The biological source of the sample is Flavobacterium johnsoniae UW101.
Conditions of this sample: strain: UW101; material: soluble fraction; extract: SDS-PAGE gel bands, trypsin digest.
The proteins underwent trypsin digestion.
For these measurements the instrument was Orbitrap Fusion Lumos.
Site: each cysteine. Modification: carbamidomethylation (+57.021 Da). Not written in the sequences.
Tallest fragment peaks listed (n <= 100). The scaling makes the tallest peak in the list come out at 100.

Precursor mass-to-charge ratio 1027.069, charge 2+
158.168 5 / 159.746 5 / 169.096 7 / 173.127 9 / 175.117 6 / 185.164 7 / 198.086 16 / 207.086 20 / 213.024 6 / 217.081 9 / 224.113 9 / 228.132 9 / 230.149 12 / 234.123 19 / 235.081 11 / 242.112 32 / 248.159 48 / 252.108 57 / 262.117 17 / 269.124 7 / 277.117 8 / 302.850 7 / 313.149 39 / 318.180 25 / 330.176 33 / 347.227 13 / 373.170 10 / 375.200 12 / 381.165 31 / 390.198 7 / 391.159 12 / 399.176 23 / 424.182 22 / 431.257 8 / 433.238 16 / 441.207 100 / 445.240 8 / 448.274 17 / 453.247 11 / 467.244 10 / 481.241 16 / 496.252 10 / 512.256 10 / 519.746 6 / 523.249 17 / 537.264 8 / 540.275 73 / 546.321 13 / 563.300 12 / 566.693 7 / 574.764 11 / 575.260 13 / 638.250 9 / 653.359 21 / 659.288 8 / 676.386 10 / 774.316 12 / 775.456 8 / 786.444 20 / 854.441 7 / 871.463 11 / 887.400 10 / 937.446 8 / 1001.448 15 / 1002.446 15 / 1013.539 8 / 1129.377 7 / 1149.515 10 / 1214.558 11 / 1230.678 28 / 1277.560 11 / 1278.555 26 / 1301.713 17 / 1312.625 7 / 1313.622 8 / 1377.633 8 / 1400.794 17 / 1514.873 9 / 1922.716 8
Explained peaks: 431.26 is y(5) | 786.44 is y(8) +NLQ | 1230.68 is y(12) | 1301.71 is y(13) +A | 1400.79 is y(14) +V | 242.11 is b(2) +[Delta:H(2)C(2)]-TN | 313.15 is b(3) +A | 441.21 is b(4) +Q | 540.28 is b(5) +V | 653.36 is b(6) +I | 424.18 is b(4)-NH3 | 523.25 is b(5)-NH3 | 445.24 is internal PTFV
Peptide: [Delta:H(2)C(2)]-TNAQVIVAPTFVNLQAAAAK (tentative)
Neutral mass: 2052.123 Da